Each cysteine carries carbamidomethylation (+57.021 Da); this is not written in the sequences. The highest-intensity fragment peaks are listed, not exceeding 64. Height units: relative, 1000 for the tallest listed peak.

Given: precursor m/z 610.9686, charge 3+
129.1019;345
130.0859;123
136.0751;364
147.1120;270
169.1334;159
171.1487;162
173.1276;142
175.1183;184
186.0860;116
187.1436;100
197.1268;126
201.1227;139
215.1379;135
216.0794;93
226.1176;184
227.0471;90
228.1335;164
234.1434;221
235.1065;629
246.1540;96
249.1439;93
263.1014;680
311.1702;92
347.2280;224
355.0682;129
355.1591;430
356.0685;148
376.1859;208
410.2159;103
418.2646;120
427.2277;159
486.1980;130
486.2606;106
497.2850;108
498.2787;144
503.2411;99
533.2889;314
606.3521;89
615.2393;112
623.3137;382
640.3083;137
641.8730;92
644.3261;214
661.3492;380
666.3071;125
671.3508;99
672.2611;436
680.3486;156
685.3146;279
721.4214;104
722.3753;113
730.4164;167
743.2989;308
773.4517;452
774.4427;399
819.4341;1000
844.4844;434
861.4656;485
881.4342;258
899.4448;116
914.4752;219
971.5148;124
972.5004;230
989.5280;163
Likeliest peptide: [+26.0157]-QAEMEGAVQSIQGELSK, 90%
Modifications: an acetaldehyde adduct on the N-terminus; Theoretical neutral mass: 1829.8829 Da; Matched intensity: 35%; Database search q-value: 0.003; Observed mass: 1829.884 Da
Assigned peaks: 147.1120: y1 +K, 234.1434: y2 +S, 347.2280: y3 +L, 533.2889: y5 +GE, 661.3492: y6 +Q, 861.4656: y8 +SI, 989.5280: y9 +Q, 226.1176: b2 +[+26.0157]-QA, 355.1591: b3 +E, 486.1980: b4 +M, 615.2393: b5 +E, 672.2611: b6 +G, 743.2989: b7 +A, 129.1019: y1-H2O, 130.0859: y1-NH3, 644.3261: y6-NH3, 971.5148: y9-H2O, 972.5004: y9-NH3, 486.2606: y9-H2O++, 228.1335: internal GAV

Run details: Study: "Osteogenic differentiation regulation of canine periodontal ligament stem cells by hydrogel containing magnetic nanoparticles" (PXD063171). Taxonomy: Canis lupus lupus. Conditions of this sample: material: periodontal ligament stem cells. enzyme=trypsin. These spectra were measured on Q Exactive.